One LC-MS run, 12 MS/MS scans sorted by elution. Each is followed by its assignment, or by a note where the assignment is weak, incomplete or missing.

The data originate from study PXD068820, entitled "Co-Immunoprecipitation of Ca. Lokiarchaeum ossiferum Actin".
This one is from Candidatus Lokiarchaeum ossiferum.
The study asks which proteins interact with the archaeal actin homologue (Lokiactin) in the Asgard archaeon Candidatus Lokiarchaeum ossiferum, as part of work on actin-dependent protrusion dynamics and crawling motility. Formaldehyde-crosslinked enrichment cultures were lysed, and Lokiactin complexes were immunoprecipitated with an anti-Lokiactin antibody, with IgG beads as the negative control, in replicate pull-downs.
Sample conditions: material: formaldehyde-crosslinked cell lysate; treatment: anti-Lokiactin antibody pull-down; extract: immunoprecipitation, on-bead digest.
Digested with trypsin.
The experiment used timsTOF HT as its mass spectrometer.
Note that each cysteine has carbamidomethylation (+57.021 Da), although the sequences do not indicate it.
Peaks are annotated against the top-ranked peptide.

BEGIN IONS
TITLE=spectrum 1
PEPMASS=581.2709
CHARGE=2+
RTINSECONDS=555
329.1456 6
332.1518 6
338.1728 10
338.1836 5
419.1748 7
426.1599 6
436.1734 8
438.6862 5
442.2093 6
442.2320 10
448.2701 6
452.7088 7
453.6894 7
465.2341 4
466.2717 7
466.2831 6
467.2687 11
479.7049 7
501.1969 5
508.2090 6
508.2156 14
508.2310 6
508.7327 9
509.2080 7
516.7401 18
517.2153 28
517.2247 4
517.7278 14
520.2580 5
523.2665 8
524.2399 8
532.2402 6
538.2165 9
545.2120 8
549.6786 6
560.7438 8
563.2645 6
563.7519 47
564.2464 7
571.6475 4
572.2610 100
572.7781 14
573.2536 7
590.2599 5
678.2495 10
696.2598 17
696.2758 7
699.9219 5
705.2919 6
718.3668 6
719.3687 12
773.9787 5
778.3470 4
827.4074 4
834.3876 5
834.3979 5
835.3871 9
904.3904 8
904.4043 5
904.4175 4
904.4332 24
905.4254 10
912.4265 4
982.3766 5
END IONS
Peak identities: 466.2717: y3+ +YRK | 718.3668: y5+ +HD | 904.4332: y7+ +AD | 452.7088: y7++ | 516.7401: y8++ +Q | 329.1456: b3+ +EQA | 696.2598: b6+ +DHD | 508.2156: b8++ +YR | 448.2701: y3-H2O+ | 508.2310: y8-NH3++ | 426.1599: b4-H2O+ | 678.2495: b6-H2O+ | 572.2610: precursor-H2O++
Suggested sequence: EQADHDYRK
Chance of being right: 0.70
Other candidates: something else - 0.30
Precursor neutral mass: 1160.527 Da

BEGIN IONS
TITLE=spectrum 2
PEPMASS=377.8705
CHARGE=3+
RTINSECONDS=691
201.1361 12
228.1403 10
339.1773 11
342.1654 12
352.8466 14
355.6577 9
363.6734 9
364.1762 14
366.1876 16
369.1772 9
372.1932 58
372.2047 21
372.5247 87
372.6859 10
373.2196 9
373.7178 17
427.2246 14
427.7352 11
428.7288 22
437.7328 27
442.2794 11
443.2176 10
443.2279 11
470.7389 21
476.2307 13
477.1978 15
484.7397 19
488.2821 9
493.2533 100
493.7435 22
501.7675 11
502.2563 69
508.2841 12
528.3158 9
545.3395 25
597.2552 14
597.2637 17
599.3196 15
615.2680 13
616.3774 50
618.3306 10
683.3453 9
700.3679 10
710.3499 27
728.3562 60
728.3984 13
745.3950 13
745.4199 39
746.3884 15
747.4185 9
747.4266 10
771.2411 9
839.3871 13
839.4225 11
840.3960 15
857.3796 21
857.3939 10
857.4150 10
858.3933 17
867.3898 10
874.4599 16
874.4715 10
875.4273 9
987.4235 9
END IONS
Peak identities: 545.3395: y4+ | 616.3774: y5+ +A | 745.4199: y6+ +E | 373.2196: y6++ | 874.4599: y7+ +E | 437.7328: y7++ | 502.2563: y8++ +E | 372.1932: b6++ | 428.7288: b7++ +L | 493.2533: b8++ +E | 528.3158: y4-NH3+ | 728.3984: y6-NH3+ | 493.7435: y8-NH3++ | 369.1772: b3-H2O+ | 363.6734: b6-NH3++ | 839.4225: b7-NH3+ | 484.7397: b8-NH3++
Suggested sequence: KEEEARLEK
Chance of being right: 0.99
Precursor neutral mass: 1130.590 Da

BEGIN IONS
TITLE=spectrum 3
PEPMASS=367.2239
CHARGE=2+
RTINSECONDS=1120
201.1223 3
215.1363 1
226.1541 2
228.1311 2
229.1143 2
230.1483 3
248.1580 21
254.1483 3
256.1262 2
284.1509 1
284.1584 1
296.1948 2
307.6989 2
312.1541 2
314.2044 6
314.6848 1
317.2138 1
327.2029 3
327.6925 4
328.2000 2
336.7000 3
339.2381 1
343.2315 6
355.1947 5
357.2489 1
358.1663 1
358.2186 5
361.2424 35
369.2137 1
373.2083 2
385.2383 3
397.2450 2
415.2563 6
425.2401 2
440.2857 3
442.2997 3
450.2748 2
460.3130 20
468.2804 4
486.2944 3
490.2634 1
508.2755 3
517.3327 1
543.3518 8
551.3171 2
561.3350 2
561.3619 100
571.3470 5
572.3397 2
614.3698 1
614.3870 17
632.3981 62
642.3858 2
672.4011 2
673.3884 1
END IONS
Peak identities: 248.1580: y2+ +TK | 361.2424: y3+ +L | 460.3130: y4+ +V | 561.3619: y5+ +T | 632.3981: y6+ +A | 373.2083: b4+ | 486.2944: b5+ +L | 230.1483: y2-H2O+ | 343.2315: y3-H2O+ | 442.2997: y4-H2O+ | 543.3518: y5-H2O+ | 614.3870: y6-H2O+ | 307.6989: y6-H2O++ | 256.1262: b3-H2O+ | 355.1947: b4-H2O+ | 468.2804: b5-H2O+ | 358.2186: precursor-H2O++ | 201.1223: TV internal | 415.2563: TVLT internal
Suggested sequence: TATVLTK
Chance of being right: 0.90
Precursor neutral mass: 732.433 Da

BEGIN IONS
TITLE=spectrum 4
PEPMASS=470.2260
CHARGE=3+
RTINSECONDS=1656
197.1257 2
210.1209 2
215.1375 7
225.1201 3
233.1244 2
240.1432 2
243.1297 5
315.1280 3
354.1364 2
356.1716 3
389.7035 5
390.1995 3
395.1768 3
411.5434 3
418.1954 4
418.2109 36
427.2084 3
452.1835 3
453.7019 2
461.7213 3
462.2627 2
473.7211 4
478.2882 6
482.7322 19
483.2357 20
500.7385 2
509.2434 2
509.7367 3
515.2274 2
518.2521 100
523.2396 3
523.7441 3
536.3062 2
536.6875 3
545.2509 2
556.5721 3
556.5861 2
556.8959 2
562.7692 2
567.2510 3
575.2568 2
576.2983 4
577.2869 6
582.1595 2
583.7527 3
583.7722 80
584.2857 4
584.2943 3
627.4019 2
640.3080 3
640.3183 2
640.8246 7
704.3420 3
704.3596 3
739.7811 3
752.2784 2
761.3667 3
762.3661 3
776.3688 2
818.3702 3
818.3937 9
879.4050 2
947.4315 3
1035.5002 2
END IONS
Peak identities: 462.2627: y4+ | 583.7722: y10++ | 640.3183: y11++ +I | 243.1297: b2+ +EI | 947.4315: b8+ | 575.2568: y10-NH3++ | 225.1201: b2-H2O+ | 215.1375: a2+
Suggested sequence: EIQQEMSTSEVK
Chance of being right: 0.50
Other candidates: something else - 0.50
Precursor neutral mass: 1407.656 Da

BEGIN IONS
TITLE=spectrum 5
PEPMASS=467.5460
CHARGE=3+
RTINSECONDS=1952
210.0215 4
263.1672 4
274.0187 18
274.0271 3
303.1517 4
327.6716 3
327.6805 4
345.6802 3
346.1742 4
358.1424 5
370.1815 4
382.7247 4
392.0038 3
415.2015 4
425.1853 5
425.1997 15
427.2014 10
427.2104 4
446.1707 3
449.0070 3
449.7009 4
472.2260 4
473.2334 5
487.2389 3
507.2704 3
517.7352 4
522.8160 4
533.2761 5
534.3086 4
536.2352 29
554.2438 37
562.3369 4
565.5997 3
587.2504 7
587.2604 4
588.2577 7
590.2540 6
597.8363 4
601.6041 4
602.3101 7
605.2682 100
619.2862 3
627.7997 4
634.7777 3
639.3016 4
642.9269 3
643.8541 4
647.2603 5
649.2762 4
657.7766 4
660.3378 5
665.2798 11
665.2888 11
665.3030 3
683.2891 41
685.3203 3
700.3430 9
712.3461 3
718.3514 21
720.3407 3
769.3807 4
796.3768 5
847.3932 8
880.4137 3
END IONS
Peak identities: 425.1997: y3+ +YDK | 554.2438: y4+ +E | 683.2891: y5+ +E | 796.3768: y6+ +L | 605.2682: b5+ | 718.3514: b6+ +L | 847.3932: b7+ +E | 536.2352: y4-H2O+ | 665.2798: y5-H2O+ | 472.2260: b4-H2O+ | 587.2604: b5-H2O+ | 700.3430: b6-H2O+
Suggested sequence: ERFGDLEEYDK
Chance of being right: 0.90
Precursor neutral mass: 1399.616 Da

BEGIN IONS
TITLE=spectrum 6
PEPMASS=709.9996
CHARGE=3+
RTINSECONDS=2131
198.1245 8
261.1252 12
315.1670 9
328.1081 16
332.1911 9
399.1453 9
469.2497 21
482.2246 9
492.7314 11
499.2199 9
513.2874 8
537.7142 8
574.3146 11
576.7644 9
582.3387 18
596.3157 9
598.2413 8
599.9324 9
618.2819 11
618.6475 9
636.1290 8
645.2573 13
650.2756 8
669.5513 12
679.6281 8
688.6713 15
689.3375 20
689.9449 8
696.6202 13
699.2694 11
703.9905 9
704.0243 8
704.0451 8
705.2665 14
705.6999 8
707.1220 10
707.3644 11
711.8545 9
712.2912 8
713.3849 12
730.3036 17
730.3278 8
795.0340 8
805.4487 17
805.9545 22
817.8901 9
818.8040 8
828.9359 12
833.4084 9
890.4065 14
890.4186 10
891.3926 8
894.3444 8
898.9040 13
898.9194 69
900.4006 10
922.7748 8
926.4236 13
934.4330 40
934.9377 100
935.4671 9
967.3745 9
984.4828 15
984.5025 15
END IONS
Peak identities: 332.1911: y3+ +QGK | 469.2497: y4+ +H | 582.3387: y5+ +I | 984.5025: y8+ +CEI | 898.9194: y16++ | 934.4330: y17++ +A | 261.1252: b2+ +IM[Oxidation] | 730.3036: b7+ | 898.9040: b16++ | 315.1670: y3-NH3+ | 890.4065: y16-NH3++ | 712.2912: b7-H2O+ | 703.9905: precursor-H2O+++
Suggested sequence: IM[Oxidation]APDDATQNACEIIHQGK
Chance of being right: 0.90
Precursor neutral mass: 2126.977 Da

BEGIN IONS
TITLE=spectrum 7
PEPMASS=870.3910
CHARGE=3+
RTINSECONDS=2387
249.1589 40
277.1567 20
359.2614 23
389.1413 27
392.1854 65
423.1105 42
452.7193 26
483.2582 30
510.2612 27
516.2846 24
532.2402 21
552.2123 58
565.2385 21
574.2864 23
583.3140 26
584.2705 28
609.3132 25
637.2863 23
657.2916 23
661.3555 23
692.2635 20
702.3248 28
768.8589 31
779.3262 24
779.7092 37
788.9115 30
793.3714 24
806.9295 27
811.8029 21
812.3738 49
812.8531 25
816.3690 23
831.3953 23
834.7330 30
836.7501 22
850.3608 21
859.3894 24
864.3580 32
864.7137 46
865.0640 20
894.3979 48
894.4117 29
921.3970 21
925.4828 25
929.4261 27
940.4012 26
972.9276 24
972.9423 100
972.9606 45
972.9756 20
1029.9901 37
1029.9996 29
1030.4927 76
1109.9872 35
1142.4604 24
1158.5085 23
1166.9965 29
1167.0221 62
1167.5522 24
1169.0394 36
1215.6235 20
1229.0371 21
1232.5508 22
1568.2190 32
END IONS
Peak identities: 359.2614: y3+ +IVK | 510.2612: y8++ | 768.8589: y13++ | 812.3738: y14++ +S | 929.4261: y16++ +AY | 972.9423: y17++ +S | 1166.9965: y20++ +DCL | 277.1567: b2+ +YL | 392.1854: b3+ +D | 552.2123: b4+ +C | 864.3580: b15++ | 1158.5085: y20-NH3++ | 249.1589: a2+ | 864.7137: precursor-NH3+++
Suggested sequence: YLDCLSAYSSQNMGHCHPEIVK
Chance of being right: 0.90
Precursor neutral mass: 2608.151 Da

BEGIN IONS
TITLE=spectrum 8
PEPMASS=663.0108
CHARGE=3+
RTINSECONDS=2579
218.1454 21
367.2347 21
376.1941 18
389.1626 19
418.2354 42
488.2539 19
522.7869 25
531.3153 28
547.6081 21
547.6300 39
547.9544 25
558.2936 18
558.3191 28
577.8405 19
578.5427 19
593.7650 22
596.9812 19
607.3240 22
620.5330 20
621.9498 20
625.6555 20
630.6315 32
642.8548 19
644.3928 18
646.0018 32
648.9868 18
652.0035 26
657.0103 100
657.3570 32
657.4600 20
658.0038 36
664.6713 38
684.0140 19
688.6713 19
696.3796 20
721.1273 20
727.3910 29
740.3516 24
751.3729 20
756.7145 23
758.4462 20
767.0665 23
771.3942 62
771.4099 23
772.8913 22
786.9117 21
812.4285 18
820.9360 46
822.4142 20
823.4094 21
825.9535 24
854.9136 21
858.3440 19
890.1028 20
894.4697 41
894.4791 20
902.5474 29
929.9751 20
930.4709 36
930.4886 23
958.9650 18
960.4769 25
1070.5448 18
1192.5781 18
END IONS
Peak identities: 902.5474: y7+ | 642.8548: y10++ +MNH | 771.3942: y12++ +EQ | 820.9360: y13++ +V | 894.4697: y14++ +F | 929.9751: y15++ +A | 812.4285: y13-NH3++ | 657.0103: precursor-H2O+++ | 930.4709: y15++ 13C
Suggested sequence: QAFVEQMNHEFIRPLK
Chance of being right: 0.90
Precursor neutral mass: 1986.011 Da

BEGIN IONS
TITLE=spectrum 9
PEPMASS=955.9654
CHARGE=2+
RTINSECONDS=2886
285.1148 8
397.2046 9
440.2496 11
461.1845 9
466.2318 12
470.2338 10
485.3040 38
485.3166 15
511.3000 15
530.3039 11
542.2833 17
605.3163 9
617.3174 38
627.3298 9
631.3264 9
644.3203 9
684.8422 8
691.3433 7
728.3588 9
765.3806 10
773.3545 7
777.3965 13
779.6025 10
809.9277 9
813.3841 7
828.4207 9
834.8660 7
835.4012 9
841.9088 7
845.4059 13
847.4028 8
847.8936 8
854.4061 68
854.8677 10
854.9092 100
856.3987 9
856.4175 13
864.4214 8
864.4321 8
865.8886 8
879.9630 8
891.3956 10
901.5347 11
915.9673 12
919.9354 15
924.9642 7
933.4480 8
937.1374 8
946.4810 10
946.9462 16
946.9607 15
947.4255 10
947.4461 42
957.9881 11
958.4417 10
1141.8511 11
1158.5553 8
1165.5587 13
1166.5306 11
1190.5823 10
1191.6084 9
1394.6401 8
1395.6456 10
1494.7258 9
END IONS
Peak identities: 485.3040: y4+ | 864.4321: y7+ +M[Oxidation]MT | 1165.5587: y10+ +AET | 1494.7258: y13+ +ISE | 813.3841: y14++ +M | 530.3039: b5+ | 847.4028: y7-NH3+ | 854.9092: y15-H2O++ | 728.3588: b7-H2O+ | 946.9607: precursor-H2O++ | 947.4461: precursor-NH3++ | 440.2496: TPLQ internal
Suggested sequence: IATMISEAETM[Oxidation]MTPLQK
Chance of being right: 0.50
Other candidates: IATMISEAETMM[Oxidation]TPLQK - 0.40
The peaks do not settle the modification site.
Precursor neutral mass: 1909.916 Da

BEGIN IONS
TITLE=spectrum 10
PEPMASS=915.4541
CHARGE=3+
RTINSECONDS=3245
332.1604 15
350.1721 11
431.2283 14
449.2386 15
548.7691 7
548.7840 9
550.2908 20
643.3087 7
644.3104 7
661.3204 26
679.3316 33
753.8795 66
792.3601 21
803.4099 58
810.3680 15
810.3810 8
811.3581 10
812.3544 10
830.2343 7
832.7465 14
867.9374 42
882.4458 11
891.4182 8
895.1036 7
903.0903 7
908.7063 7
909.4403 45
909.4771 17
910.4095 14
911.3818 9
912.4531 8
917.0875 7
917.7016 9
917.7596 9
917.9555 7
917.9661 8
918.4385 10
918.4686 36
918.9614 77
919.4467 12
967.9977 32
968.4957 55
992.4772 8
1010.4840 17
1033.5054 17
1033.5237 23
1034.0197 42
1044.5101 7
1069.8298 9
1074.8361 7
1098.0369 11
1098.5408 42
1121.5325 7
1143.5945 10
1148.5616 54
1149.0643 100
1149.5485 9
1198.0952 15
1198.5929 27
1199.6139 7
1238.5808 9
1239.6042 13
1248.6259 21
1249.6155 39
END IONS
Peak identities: nothing assigned
Suggested sequence: no confident match
Precursor neutral mass: 2743.340 Da

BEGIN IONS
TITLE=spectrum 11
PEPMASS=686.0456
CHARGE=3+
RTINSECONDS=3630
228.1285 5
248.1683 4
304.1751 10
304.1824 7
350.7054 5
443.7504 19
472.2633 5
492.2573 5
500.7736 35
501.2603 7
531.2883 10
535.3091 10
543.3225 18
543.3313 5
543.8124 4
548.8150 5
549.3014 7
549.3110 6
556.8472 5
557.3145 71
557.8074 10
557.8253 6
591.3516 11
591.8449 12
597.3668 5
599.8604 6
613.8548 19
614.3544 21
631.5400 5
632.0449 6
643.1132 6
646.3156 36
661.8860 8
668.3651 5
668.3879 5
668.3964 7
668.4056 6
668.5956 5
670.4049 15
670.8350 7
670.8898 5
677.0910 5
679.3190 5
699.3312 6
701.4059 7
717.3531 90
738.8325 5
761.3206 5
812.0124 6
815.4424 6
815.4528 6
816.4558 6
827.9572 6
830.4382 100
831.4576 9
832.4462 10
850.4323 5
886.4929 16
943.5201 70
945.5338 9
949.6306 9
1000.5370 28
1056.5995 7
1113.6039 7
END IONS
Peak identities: nothing assigned
Suggested sequence: no reliable match
Precursor neutral mass: 2055.115 Da

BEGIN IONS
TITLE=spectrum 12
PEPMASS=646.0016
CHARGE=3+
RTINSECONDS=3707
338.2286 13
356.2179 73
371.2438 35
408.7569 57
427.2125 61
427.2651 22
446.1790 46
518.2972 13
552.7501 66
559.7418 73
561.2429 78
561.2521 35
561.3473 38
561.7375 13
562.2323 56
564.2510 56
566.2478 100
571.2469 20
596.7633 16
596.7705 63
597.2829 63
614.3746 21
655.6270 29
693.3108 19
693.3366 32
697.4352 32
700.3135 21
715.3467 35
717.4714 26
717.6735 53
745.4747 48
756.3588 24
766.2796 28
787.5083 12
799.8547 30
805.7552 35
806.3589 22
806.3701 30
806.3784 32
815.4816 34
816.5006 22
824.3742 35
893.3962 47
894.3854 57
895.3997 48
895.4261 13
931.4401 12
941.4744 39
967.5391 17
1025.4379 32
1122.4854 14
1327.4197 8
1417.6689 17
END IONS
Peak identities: 806.3701: y6+ | 893.3962: y7+ +S | 561.2521: y9++ +PM | 596.7705: y10++ +A | 518.2972: b4+ | 371.2438: b3-H2O+
Suggested sequence: FKIELLAPMSEIEEMR
Chance of being right: 0.90
Precursor neutral mass: 1934.983 Da